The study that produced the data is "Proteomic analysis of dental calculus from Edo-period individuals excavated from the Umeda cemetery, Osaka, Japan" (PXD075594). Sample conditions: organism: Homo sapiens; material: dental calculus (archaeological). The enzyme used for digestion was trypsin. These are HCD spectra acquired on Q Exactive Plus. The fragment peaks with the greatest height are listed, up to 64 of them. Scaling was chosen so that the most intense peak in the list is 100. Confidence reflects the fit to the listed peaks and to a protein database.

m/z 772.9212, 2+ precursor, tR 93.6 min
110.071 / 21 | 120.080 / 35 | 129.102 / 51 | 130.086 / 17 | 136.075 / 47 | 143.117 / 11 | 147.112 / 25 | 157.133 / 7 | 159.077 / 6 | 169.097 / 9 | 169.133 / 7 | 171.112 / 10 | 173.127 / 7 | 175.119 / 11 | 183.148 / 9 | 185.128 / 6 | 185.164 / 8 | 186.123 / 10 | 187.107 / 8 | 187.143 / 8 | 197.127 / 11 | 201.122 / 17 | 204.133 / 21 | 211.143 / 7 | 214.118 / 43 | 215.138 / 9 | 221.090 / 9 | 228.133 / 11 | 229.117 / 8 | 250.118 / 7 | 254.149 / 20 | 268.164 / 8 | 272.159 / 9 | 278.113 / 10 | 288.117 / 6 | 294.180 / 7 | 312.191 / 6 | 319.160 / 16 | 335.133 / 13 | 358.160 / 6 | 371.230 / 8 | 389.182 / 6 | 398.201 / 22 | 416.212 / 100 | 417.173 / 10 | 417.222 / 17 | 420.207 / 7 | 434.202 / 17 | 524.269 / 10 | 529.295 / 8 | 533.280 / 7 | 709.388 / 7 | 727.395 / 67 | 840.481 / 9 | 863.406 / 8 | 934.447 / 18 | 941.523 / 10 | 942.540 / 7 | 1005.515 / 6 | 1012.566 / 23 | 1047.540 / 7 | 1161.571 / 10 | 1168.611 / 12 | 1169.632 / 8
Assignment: VNYGVATIPTLPN[Deamidated]GK 99%
Calculated mass: 1543.8246 Da | Precursor error: +2.1 ppm | Matched intensity: 71% | Backbone bonds with an ion: 11 of 14 | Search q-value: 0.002 | Neutral mass: 1543.828 Da | Residues the ladder does not order: V1-N2, Y3-G4, P9-T10
Annotation: 129.10 y1-H2O, 130.09 y1-NH3, 136.08 immonium Y, 143.12 VA-CO internal, 147.11 y1, 171.11 VA internal, 183.15 IP-CO internal, 186.12 a2, 187.11 y2-NH3, 187.14 TI-CO internal, 197.13 TI-H2O internal, 204.13 y2, 211.14 IP internal, 214.12 b2, 215.14 TI internal, 221.09 YG internal, 228.13 GVA internal, 250.12 NY-CO internal, 254.15 VAT-H2O internal, 272.16 VAT internal, 278.11 NY internal, 294.18 TIP-H2O internal, 312.19 TIP internal, 319.16 y3, 335.13 NYG internal, 398.20 y4-H2O, 416.21 y4, 417.17 b4-NH3, 434.20 b4, 524.27 PTLPN[Deamidated] internal, 529.30 y5, 709.39 y7-H2O, 727.40 y7, 840.48 y8, 941.52 y9, 1012.57 y10